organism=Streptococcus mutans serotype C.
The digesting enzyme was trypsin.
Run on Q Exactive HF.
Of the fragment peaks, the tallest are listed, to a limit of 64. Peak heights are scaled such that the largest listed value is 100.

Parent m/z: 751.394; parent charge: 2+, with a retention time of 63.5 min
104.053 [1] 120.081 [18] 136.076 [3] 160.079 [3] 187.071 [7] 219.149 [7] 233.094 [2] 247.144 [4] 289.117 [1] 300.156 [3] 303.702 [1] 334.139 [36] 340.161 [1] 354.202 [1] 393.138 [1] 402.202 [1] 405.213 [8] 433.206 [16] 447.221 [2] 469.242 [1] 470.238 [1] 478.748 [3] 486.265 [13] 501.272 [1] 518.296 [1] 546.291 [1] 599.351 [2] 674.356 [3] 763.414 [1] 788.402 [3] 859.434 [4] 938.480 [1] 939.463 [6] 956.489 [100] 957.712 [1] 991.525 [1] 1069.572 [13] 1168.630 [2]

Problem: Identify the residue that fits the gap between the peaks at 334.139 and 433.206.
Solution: Between the peaks lies a gap of 99.067, matching valine (V), for which the residue mass is 99.068.

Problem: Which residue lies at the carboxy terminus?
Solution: R (arginine).

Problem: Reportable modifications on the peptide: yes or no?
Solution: Modifications to report: none.

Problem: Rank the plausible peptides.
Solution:
1. GEFVIPANSLANNR 0.99

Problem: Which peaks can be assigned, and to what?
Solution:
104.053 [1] [?] 120.081 [18] [F immonium] 136.076 [3] [?] 160.079 [3] [?] 187.071 [7] [b2] 219.149 [7] [FV-CO internal] 233.094 [2] [?] 247.144 [4] [FV internal] 289.117 [1] [?] 300.156 [3] [?] 303.702 [1] [?] 334.139 [36] [b3] 340.161 [1] [?] 354.202 [1] [?] 393.138 [1] [?] 402.202 [1] [?] 405.213 [8] [a4] 433.206 [16] [b4] 447.221 [2] [?] 469.242 [1] [?] 470.238 [1] [y9-NH3²⁺] 478.748 [3] [y9²⁺] 486.265 [13] [?] 501.272 [1] [?] 518.296 [1] [a5] 546.291 [1] [b5] 599.351 [2] [?] 674.356 [3] [y6] 763.414 [1] [?] 788.402 [3] [y7] 859.434 [4] [y8] 938.480 [1] [y9-H2O] 939.463 [6] [y9-NH3] 956.489 [100] [y9] 957.712 [1] [?] 991.525 [1] [?] 1069.572 [13] [y10] 1168.630 [2] [y11]